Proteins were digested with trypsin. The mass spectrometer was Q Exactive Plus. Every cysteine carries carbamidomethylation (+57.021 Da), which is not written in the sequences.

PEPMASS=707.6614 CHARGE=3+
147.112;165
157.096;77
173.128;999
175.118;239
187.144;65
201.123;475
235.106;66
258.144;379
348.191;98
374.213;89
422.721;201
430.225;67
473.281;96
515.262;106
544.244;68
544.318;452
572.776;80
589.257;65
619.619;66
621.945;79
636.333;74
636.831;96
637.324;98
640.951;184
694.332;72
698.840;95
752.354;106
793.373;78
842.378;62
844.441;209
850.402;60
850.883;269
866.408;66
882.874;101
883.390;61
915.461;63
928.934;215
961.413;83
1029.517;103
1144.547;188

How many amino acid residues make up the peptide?
Length: 19 residues.

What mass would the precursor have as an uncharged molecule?
2119.962 Da, found by subtracting 1.00728 from the m/z and multiplying the difference by 3.

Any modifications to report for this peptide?
Yes, namely oxidation on M6 and deamidation on N10.

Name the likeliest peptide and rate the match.
SLGVDM[Oxidation]DDKN[Deamidated]NAHYAVQAR
Probability correct: 98%

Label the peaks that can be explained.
{"internal GV": 157.096, "a2": 173.128, "y1": 175.118, "b2": 201.123, "internal YA": 235.106, "b3": 258.144, "y3": 374.213, "y7^2": 422.721, "y4": 473.281, "y9^2": 515.262, "y5": 544.318, "y10^2": 572.776, "y16^3": 621.945, "y11^2": 636.831, "y17^3": 640.951, "y12^2": 694.332, "y7": 844.441, "y15-64^2": 850.883, "y15^2": 882.874, "y9": 1029.517, "y10": 1144.547}